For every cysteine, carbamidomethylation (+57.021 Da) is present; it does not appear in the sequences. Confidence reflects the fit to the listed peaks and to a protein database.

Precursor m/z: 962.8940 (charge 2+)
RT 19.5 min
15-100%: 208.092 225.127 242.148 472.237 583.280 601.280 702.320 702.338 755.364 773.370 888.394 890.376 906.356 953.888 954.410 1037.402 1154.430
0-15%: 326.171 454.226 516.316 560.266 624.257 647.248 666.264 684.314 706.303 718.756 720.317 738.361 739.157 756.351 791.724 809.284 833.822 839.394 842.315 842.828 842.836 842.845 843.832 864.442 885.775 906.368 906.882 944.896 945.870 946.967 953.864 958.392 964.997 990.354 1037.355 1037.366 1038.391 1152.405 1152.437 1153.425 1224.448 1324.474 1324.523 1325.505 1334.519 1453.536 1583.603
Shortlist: {"LQTEETADSDEDDEEAK": 0.99}
PTMs: none | Intensity explained: 54% | Bond coverage: 9 of 16 | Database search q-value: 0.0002 | Protein: DNA topoisomerase 6 subunit B (NEF87_001819, A0ABY6HPU1) | Protein positions: 139-155 | Taxon: Candidatus Lokiarchaeum | Precursor neutral mass: 1923.773 Da | Stretches of unproven order: T3-E4, S9-E11, D13-K17
Matched peaks:
| m/z | ion |
|---|---|
| 953.89 | p-H2O++ |
| 601.28 | b5 |
| 888.39 | b8 |
| 242.15 | b2 |
| 755.36 | b7-H2O |
| 1037.40 | y9 |
| 583.28 | b5-H2O |
| 773.37 | b7 |
| 702.34 | b6 |
| 906.36 | y16++ |
| 472.24 | b4 |
| 225.13 | b2-NH3 |
| 1324.52 | y12 |
| 1152.41 | y10 |
| 1453.54 | y13 |
| 958.39 | b9-NH3 |
| 756.35 | b7-NH3 |
| 842.32 | y15++ |
| 326.17 | b3-NH3 |
| 1334.52 | b12 |
| 706.30 | y6 |
| 718.76 | y13-NH3++ |
| 684.31 | b6-H2O |
| 833.82 | y15-NH3++ |
| 454.23 | b4-H2O |

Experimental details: Source organism: Candidatus Lokiarchaeum ossiferum. Sample conditions: material: formaldehyde-crosslinked cell lysate; treatment: anti-Lokiactin antibody pull-down; extract: immunoprecipitation, on-bead digest. The enzyme used for digestion was trypsin. The peptides were measured on timsTOF HT.